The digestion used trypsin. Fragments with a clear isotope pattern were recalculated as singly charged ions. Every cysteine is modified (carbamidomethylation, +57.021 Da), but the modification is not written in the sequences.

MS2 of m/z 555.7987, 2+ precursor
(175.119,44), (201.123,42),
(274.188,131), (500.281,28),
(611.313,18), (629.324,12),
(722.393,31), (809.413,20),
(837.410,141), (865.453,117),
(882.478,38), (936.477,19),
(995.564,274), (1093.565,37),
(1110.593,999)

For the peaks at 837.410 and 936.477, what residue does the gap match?
They sit 99.067 apart, and that matches valine (V) (residue mass 99.068).

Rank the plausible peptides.
- DLPREPEVR	99%

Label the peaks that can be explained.
y1 at 175.119, a2 at 201.123, y2 at 274.188, y4 at 500.281, b5 at 611.313, y5 at 629.324, a7 at 809.413, b7 at 837.410, y7-NH3 at 865.453, y7 at 882.478, b8 at 936.477, y8 at 995.564, prec at 1110.593

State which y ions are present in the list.
y1, y2, y4, y5, y7 and y8.

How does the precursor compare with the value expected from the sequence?
The m/z should be 555.7987 in theory, so the error is -0.1 ppm.